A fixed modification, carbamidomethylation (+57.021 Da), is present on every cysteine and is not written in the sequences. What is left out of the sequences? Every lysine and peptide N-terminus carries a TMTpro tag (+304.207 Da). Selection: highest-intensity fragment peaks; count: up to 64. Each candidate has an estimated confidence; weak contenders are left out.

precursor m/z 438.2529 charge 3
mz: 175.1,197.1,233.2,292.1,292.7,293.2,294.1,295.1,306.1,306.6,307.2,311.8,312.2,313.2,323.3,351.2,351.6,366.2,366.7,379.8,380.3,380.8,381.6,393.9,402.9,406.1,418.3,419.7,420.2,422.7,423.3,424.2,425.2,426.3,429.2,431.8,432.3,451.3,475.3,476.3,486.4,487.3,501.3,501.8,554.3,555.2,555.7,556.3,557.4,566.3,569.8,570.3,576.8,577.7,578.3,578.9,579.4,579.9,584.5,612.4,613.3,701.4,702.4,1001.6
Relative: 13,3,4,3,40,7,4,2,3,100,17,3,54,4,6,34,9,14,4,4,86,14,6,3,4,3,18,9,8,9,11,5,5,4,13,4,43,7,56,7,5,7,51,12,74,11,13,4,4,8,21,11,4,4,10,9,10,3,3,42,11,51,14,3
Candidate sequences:
* IGHFLEHR (confidence 99%)
Elemental formula: C54[13C]7H94N16[15N]2O14 | Explained intensity: 69% | Backbone bonds with an ion: 6 of 7 | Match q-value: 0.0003 | Protein: NUDIX hydrolase (KY5_3965c, A0A291QBZ0) | Position in protein: 143-150 | Taxon: Streptomyces formicae | Precursor neutral mass: 1311.737 Da | Residues whose order the peaks leave open: L5-E6
Assigned peaks:
- 306.6: b3++
- 380.3: b4++
- 554.3: y4+
- 475.3: b2+
- 312.2: y2+
- 501.3: b6++
- 701.4: y5+
- 432.3: precursor-H2O+++
- 612.4: b3+
- 351.2: y5++
- 569.8: b7++
- 418.3: b1+
- 702.4: y5+ 13C
- 175.1: y1+
- 613.3: b3+ 13C
- 423.3: y3-H2O+
- 555.2: y4+ 13C
- 419.7: y6++
- 476.3: b2+ 13C
- 1001.6: b6+
- 584.5: a3+

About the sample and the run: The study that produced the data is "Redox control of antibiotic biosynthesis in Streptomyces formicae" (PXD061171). Species sampled: Streptomyces formicae. Biomass from SFM agar (5 days, cellophane) lysed in SDS, chloroform/methanol precipitation, trypsin digestion in SDC, TMT16plex labelling, pooled, high-pH reversed-phase fractionation, LC-MS/MS on Orbitrap Eclipse. Sample details: material: whole-cell biomass; medium: SFM agar; time: 5 days growth. Enzymatic digestion was performed using trypsin. Recorded with CID fragmentation (instrument: Orbitrap Eclipse). The fragment scans are low resolution (about ±0.5 m/z).